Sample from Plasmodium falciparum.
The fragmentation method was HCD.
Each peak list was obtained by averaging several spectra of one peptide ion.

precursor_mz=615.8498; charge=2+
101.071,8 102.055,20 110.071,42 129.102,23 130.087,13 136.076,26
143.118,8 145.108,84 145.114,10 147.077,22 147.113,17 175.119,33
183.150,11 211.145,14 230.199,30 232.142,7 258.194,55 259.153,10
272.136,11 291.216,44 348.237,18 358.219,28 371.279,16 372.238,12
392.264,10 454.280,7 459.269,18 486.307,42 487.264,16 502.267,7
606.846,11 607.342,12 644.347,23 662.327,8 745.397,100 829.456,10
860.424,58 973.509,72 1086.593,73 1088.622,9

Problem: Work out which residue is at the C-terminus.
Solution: Arginine (R).

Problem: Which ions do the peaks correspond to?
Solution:
175.119 → y1
459.269 → y4
644.347 → y6
745.397 → y7
860.424 → y8
973.509 → y9
258.194 → b1
371.279 → b2
486.307 → b3
829.456 → b7
272.136 → y2-NH3
230.199 → a1
606.846 → precursor-H2O++
607.342 → precursor-NH3++
101.071 → Q immonium
145.108 → cleaved tag

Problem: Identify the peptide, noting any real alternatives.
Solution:
* [+144.1021]-LIDTGQGLNR | 99%

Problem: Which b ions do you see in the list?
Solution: b1, b2, b3 and b7.

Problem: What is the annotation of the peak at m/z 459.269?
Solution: For m/z 459.269, the assignment is y4: the last 4 residues (GLNR), charge 1+.